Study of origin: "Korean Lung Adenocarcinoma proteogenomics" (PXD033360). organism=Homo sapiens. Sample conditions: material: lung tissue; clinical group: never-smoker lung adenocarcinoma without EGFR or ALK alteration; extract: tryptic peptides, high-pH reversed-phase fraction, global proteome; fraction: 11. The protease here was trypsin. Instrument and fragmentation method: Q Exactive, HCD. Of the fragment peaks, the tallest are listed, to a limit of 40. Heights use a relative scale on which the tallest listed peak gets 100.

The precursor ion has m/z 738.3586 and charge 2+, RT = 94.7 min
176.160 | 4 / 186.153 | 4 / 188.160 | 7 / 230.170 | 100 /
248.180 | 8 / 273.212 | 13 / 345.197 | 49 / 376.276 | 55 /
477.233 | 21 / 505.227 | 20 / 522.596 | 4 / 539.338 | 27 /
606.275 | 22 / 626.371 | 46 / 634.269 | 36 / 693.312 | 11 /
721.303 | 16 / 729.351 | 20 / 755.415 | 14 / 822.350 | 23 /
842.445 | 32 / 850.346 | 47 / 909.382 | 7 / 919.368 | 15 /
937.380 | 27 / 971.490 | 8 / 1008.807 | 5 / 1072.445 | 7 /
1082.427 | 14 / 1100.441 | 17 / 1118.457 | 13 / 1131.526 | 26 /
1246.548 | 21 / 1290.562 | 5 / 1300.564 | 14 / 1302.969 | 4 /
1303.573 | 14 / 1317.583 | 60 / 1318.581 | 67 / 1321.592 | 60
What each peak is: {"intact tag": 230.170, "b1": 345.197, "y1": 376.276, "a2": 477.233, "b2": 505.227, "y2": 539.338, "a3": 606.275, "y3": 626.371, "b3": 634.269, "a4": 693.312, "b4": 721.303, "precursor-H2O^2": 729.351, "y4": 755.415, "a5": 822.350, "y5": 842.445, "b5": 850.346, "a6": 909.382, "b6-H2O": 919.368, "b6": 937.380, "y6": 971.490, "a7": 1072.445, "b7-H2O": 1082.427, "b7": 1100.441, "y7": 1131.526}
Leading candidate: [TMT6plex]-DC[Carbamidomethyl]ESESYK[TMT6plex] (99%)
Error: +0.7 ppm
Explained intensity: 69%
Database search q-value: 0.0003
Observed mass: 1474.703 Da
Stretches of unproven order: none